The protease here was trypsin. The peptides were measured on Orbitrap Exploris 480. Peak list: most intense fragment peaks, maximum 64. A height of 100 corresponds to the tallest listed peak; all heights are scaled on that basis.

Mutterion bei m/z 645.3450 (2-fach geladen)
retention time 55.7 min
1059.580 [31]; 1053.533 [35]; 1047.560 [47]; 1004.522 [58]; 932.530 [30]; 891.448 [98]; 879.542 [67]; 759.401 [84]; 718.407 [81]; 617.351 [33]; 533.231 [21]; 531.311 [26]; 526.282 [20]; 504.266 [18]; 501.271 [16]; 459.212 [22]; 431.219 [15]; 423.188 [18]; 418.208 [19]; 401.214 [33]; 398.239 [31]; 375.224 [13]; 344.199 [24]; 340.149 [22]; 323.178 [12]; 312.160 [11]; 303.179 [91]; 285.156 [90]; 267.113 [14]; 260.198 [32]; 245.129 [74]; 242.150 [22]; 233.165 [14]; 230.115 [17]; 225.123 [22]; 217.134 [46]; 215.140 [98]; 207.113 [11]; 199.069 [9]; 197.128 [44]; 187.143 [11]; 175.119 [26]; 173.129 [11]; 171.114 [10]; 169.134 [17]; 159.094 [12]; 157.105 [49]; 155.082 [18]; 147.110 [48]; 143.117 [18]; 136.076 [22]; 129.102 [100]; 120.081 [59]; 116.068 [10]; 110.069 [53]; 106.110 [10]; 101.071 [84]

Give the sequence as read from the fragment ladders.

Precursor: m/z 645.3450; charge: 2+; neutral mass: 1288.675 Da.

The y series goes from the C-terminus, and its starting value is water plus a proton (19.018):
y1 147.110: +128.092 = K
y2 260.198: +113.088 = L/I
y3 375.224: +115.026 = D
y4 504.266: +129.042 = E
y5 617.351: +113.085 = L/I
y6 718.407: +101.056 = T
y8 932.530: +214.123 = possibly L/I + T
y9 1047.560: +115.030 = D
From the final y ion to the full peptide (MH+): 242.12 = possibly E + L/I, or K + N

That gives <gap 242.12>D<gap 214.123>TLEDLK; these steps do not settle the rest. L is written for L/I.

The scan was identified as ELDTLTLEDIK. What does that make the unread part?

EL weighs 242.127, for the gap of 242.12.
TL weighs 214.132, for the gap of 214.123.
The whole peptide comes to 1288.676 Da, against 1288.675 measured.

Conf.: 0.99
Ions assigned: 129.102 y1-H2O, 147.110 y1, 215.140 a2, 225.123 b2-H2O, 260.198 y2, 340.149 b3-H2O, 375.224 y3, 459.212 b4, 504.266 y4, 617.351 y5, 718.407 y6, 932.530 y8, 1047.560 y9